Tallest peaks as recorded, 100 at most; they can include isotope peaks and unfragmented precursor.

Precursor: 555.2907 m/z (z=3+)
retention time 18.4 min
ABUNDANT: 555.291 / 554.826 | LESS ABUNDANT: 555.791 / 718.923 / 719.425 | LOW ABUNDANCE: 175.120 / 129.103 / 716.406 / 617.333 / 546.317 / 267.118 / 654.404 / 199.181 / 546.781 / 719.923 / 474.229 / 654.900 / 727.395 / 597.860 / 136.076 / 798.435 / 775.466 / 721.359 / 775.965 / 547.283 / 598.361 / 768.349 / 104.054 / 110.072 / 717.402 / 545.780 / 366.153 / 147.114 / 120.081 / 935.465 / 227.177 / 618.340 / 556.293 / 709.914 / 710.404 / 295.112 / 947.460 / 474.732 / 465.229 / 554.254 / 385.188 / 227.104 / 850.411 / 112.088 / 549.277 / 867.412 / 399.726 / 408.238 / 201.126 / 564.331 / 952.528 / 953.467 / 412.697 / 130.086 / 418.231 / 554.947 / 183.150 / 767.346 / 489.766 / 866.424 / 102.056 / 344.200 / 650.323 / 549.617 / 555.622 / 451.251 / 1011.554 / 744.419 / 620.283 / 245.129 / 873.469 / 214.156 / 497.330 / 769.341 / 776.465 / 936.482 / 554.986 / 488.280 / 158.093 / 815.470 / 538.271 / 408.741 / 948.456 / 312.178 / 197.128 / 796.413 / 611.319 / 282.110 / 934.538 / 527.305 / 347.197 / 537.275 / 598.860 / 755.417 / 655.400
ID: KPVYEVPEATMAAEK at M+1
Est. probability: 0.90
Monoisotopic mass: 1661.8335 Da
Bond coverage: 10 of 14
Precursor neutral mass: 1662.850 Da (M+1 peak)
Residues the ladder does not order: K1-Y4, A13-E14
Peak assignments: 102.056 imm(E), 104.054 imm(M), 129.103 y1-H2O, 130.086 y1-NH3, 136.076 imm(Y), 147.114 y1, 347.197 y3, 418.231 y4, 465.229 y9-H2O^2+, 474.229 y9^2+, 474.732 y9^2+ iso1, 488.280 b4, 549.277 y5, 617.333 b5, 618.340 b5 iso1, 650.323 y6, 716.406 b6, 717.402 b6 iso1, 721.359 y7, 796.413 b7-NH3, 850.411 y8, 947.460 y9, 948.456 y9 iso1

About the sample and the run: The biological source of the sample is Acididesulfobacillus acetoxydans. Experimental condition: strain: DSM 29876; material: cells; medium: anoxic basal medium with glycerol and yeast extract; time: mid-exponential phase; treatment: nitrate as electron acceptor (20 mM nitrate). The proteins had been digested by trypsin. Which instrument and fragmentation? Orbitrap Exploris 480 and HCD.